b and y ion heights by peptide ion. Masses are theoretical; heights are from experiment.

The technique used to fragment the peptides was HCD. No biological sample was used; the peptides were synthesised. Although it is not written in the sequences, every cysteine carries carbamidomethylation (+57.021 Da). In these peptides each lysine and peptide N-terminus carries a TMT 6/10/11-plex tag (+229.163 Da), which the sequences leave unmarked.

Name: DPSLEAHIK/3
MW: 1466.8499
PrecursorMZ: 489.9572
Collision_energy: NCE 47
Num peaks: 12
313.713 14 y3++
345.197 93 b1+
349.232 1 y4++
376.276 100 y1+
442.250 10 b2+
489.360 65 y2+
529.282 46 b3+
626.419 6 y3+
642.366 22 b4+
697.456 3 y4+
771.409 29 b5+
842.446 8 b6+

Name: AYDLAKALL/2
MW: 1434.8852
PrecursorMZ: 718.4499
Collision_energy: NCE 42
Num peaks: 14
301.207 38 b1+
429.305 6 y6++
464.271 16 b2+
560.842 37 b6++
579.298 100 b3+
596.361 26 b7++
652.903 10 b8++
673.481 16 y4+
692.382 31 b4+
744.518 16 y5+
763.419 32 b5+
857.602 17 y6+
972.629 4 y7+
1135.692 6 y8+

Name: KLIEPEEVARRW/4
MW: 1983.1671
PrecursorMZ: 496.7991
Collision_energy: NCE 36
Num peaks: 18
294.218 13 b1++
344.206 31 y5++
350.760 22 b2++
361.198 3 y2+
407.302 27 b3++
408.727 27 y6++
471.823 100 b4++
520.349 9 b5++
521.775 42 y8++
541.999 8 b10+++
584.871 51 b6++
586.296 3 y9++
642.838 8 y10++
649.392 39 b7++
699.380 14 y11++
734.445 3 b9++
942.639 5 b4+
1042.543 3 y8+

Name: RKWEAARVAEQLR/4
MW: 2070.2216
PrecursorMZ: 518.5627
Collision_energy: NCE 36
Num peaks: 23
175.119 86 y1+
288.203 9 y2+
353.555 7 b4+++
372.268 11 b2++
377.234 4 b5+++
386.271 6 b1+
400.913 5 b6+++
416.262 25 y3+
452.947 46 b7+++
507.296 52 y9++
529.829 26 b4++
545.304 20 y4+
552.663 47 b10+++
562.660 31 y12+++
565.348 5 b5++
595.349 79 b11+++
600.866 8 b6++
616.341 35 y5+
633.044 100 b12+++
664.857 16 y11++
715.410 32 y6+
828.491 6 b10++
892.520 6 b11++

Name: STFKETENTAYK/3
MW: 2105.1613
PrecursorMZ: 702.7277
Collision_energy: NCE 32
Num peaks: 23
270.173 1 y2++
317.202 24 b1+
376.276 56 y1+
418.250 13 b2+
461.792 22 b4++
526.313 78 b5++
539.339 64 y2+
565.318 6 b3+
576.837 41 b6++
610.376 49 y3+
641.358 100 b7++
698.380 54 b8++
711.424 22 y4+
748.904 44 b9++
771.432 9 y9++
784.422 38 b10++
825.467 26 y5+
844.967 9 y10++
865.954 15 b11++
895.490 17 y11++
954.509 11 y6+
1055.557 11 y7+
1184.600 3 y8+

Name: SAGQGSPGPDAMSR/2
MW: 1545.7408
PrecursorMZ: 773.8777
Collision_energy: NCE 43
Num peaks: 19
175.119 24 y1+
262.151 9 y2+
317.202 26 b1+
367.169 28 y7++
388.239 20 b2+
393.191 4 y3+
445.261 13 b3+
464.229 100 y4+
573.319 20 b4+
630.341 28 b5+
676.308 5 y6+
717.373 45 b6+
830.383 20 y8+
871.447 10 b8+
917.415 5 y9+
974.436 7 y10+
1083.527 13 b10+
1159.516 9 y12+
1230.553 6 y13+

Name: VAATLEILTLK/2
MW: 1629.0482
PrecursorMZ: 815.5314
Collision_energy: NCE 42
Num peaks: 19
329.239 100 b1+
376.276 91 y1+
400.276 85 b2+
471.313 66 b3+
489.360 42 y2+
572.361 67 b4+
590.407 56 y3+
685.445 36 b5+
703.492 32 y4+
814.487 96 b6+
816.576 15 y5+
927.571 38 b7+
945.618 12 y6+
1040.655 15 b8+
1058.702 7 y7+
1141.703 5 b9+
1159.750 6 y8+
1230.787 4 y9+
1301.824 6 y10+

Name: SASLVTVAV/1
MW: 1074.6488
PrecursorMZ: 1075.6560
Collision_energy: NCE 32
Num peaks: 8
317.202 9 b1+
388.239 16 b2+
475.271 41 b3+
588.355 88 b4+
687.424 100 b5+
788.472 85 b6+
887.540 40 b7+
958.577 32 b8+

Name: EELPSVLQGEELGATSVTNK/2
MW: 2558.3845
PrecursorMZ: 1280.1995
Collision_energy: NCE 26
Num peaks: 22
359.213 10 b1+
376.276 18 y1+
488.255 33 b2+
490.319 12 y2+
591.366 30 y3+
601.339 100 b3+
690.435 7 y4+
777.467 16 y5+
785.424 7 b5+
878.514 18 y6+
884.493 35 b6+
980.033 20 y17++
997.577 28 b7+
1006.573 25 y8+
1036.575 7 y18++
1119.657 14 y9+
1125.635 25 b8+
1311.699 7 b10+
1434.764 16 y12+
1562.822 6 y13+
1675.906 8 y14+
1959.060 9 y17+